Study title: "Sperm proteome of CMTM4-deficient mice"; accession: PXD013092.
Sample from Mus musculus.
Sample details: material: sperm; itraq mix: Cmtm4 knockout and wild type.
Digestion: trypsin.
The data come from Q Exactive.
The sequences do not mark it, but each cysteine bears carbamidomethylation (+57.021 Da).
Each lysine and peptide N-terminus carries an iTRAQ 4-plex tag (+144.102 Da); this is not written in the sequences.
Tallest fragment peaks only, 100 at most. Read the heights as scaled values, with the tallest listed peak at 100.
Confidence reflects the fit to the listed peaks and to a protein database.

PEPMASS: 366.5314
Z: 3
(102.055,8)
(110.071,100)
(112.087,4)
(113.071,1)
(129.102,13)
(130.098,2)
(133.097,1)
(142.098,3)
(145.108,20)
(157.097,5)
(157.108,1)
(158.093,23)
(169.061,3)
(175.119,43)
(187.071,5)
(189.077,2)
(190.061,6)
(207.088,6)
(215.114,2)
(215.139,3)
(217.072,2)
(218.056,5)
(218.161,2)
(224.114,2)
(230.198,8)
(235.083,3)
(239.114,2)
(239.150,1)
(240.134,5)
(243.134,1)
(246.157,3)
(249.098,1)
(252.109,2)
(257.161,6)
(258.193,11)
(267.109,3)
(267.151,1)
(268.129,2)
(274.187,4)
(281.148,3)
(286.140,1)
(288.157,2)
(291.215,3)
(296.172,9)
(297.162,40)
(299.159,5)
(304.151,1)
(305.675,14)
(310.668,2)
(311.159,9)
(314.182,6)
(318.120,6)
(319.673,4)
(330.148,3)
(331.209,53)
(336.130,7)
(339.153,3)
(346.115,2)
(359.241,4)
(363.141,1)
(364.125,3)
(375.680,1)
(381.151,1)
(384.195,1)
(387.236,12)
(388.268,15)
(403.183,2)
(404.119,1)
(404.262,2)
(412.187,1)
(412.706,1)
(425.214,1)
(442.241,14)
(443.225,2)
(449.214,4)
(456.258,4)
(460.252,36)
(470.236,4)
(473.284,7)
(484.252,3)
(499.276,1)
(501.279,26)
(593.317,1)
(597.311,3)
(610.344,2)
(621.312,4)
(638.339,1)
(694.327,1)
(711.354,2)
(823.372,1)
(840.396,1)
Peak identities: y1+ = 175.119, y2+ = 274.187, y3+ = 331.209, y4+ = 460.252, y5+ = 597.311, y5++ = 299.159, y6+ = 711.354, y7+ = 840.396, b1+ = 258.193, b2+ = 387.236, b3+ = 501.279, b4+ = 638.339, b4++ = 319.673, b5++ = 384.195, b6++ = 412.706, y1-H2O+ = 157.108, y1-NH3+ = 158.093, y2-NH3+ = 257.161, y3-NH3+ = 314.182, y4-H2O+ = 442.241, y4-NH3+ = 443.225, y6-NH3+ = 694.327, y7-NH3+ = 823.372, y7-NH3++ = 412.187, b3-NH3+ = 484.252, b4-NH3+ = 621.312, b4-H2O++ = 310.668, b4-NH3++ = 311.159, b5-NH3++ = 375.680, a1+ = 230.198, a2+ = 359.241, a3+ = 473.284, a4+ = 610.344, int. GV-CO = 129.102, int. GV = 157.097, int. EG-H2O = 169.061, int. EG = 187.071, int. NH-CO = 224.114, int. HE-CO = 239.114, int. HE-H2O = 249.098, int. NH = 252.109, int. HE = 267.109, int. EGV-H2O = 268.129, int. EGV = 286.140, int. ENH-H2O = 363.141, int. ENH = 381.151, imm E = 102.055, imm H = 110.071, imm R-NH3 = 112.087, tag ion = 145.108
Potential peptides:
1. IENHEGVR	confident
Modified residues: only the fixed ones; Calculated mass: 1096.5747 Da; Explained intensity: 72%; Bond coverage: 7 of 7; Protein's organism: Mus musculus; Precursor neutral mass: 1096.572 Da; Order not shown by the fragments: none